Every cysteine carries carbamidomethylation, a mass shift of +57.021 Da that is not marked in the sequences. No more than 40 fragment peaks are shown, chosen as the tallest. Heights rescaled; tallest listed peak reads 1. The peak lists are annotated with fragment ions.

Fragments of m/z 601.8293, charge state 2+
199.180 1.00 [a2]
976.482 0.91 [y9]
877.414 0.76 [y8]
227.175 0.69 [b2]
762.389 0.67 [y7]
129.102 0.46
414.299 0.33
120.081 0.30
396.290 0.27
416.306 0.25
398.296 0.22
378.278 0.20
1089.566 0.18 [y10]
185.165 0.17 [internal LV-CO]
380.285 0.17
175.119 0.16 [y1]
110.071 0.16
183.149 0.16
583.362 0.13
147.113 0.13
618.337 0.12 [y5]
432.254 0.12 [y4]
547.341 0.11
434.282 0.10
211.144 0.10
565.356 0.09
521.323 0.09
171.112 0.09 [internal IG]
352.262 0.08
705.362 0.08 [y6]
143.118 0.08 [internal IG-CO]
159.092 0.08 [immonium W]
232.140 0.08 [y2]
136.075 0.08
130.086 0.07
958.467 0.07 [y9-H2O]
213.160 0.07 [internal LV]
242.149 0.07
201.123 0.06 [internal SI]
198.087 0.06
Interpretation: ILVDGSWSIGR
Confidence: tentative
Lower-ranked matches: LLVDGSWSIGR [tentative]

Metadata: Sample origin: Homo sapiens. Experimental condition: material: liver tissue; method: LC-MS/MS, Q Exactive HF. Fragment ions were generated by HCD.